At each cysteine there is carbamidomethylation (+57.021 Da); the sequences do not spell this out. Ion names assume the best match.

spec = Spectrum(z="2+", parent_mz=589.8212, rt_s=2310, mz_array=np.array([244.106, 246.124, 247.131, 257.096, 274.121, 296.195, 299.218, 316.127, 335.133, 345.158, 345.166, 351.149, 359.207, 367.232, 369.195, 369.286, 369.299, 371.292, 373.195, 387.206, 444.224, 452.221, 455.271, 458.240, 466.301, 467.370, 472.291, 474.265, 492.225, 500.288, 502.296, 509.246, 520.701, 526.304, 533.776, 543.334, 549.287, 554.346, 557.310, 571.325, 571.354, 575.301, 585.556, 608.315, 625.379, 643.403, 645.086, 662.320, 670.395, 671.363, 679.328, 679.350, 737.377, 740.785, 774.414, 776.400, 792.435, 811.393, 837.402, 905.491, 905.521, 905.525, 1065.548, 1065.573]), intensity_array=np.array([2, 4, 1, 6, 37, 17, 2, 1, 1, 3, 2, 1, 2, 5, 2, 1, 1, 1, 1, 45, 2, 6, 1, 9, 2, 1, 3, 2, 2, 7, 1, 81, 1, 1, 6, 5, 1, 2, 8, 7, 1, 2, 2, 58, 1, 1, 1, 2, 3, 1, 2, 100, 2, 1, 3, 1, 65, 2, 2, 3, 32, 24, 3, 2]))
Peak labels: a2 (246.124), b2 (274.121), int. GGYG (335.133), a3 (359.207), b3-H2O (369.195), b3 (387.206), y4 (452.221), int. CLLA (458.240), a4 (472.291), b4 (500.288), y5 (509.246), a5 (543.334), b5 (571.325), y6 (608.315), y7-NH3 (662.320), b6 (670.395), y7 (679.350), y8 (792.435), y9 (905.521), y10 (1065.548)
Proposed sequence: LCLLAVGGYGR
ID confidence: 99%
Mods: only the fixed ones
Precursor error: +0.1 ppm
Backbone bonds with an ion: 7 of 10
Species: Caulobacter vibrioides
Order taken from the database: G8-R11

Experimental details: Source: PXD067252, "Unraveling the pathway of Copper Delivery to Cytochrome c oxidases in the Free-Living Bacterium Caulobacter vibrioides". The specimen is from Caulobacter vibrioides NA1000. Experimental condition: strain: NA1000; material: whole cells. Cleavage enzyme: trypsin. The mass spectrometer used for acquisition was timsTOF Pro.